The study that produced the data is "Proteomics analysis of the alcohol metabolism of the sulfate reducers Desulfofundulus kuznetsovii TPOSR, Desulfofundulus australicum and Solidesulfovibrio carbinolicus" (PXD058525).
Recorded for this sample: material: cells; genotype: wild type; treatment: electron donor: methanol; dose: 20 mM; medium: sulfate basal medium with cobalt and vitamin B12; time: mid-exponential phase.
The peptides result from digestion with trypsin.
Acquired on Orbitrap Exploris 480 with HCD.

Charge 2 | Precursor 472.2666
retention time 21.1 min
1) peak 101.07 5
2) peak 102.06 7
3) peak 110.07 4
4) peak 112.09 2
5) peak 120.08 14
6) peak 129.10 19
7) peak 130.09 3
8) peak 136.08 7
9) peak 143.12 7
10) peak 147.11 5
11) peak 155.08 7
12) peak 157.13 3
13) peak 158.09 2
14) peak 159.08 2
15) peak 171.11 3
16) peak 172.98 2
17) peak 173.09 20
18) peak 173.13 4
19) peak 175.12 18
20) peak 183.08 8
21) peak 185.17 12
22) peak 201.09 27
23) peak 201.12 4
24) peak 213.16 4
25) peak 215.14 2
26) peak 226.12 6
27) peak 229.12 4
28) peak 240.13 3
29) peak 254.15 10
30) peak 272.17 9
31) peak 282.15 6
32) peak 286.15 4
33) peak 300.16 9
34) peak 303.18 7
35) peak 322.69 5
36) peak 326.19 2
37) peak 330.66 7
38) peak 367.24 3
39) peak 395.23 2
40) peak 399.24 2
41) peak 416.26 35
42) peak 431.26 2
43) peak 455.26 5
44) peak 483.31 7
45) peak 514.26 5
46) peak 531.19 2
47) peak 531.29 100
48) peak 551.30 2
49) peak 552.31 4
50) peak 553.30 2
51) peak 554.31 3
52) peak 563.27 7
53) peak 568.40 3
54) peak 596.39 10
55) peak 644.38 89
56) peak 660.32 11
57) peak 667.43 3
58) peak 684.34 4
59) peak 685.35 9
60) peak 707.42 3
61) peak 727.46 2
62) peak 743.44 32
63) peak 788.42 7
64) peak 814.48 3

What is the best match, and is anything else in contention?
- EAVIDLQR 0.99

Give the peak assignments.
| m/z | ion |
|---|---|
| 101.07 | immonium Q |
| 102.06 | a1+ |
| 112.09 | immonium R-NH3 |
| 143.12 | int. AV-CO |
| 158.09 | y1-NH3+ |
| 171.11 | int. AV |
| 173.09 | a2+ |
| 175.12 | y1+ |
| 183.08 | b2-H2O+ |
| 185.17 | int. VI-CO |
| 201.09 | b2+ |
| 201.12 | int. ID-CO |
| 213.16 | int. VI |
| 229.12 | int. ID |
| 282.15 | b3-H2O+ |
| 286.15 | y2-NH3+ |
| 300.16 | b3+ |
| 303.18 | y2+ |
| 322.69 | y5++ |
| 395.23 | b4-H2O+ |
| 399.24 | y3-NH3+ |
| 416.26 | y3+ |
| 514.26 | y4-NH3+ |
| 531.29 | y4+ |
| 644.38 | y5+ |
| 743.44 | y6+ |
| 814.48 | y7+ |

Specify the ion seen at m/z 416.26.
That's y3+ at m/z 416.26, in other words the last 3 residues (LQR), charge 1+.

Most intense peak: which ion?
m/z 531.29 is identified as y4+, representing the last 4 residues (DLQR), charge 1+.

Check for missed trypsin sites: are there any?
None present.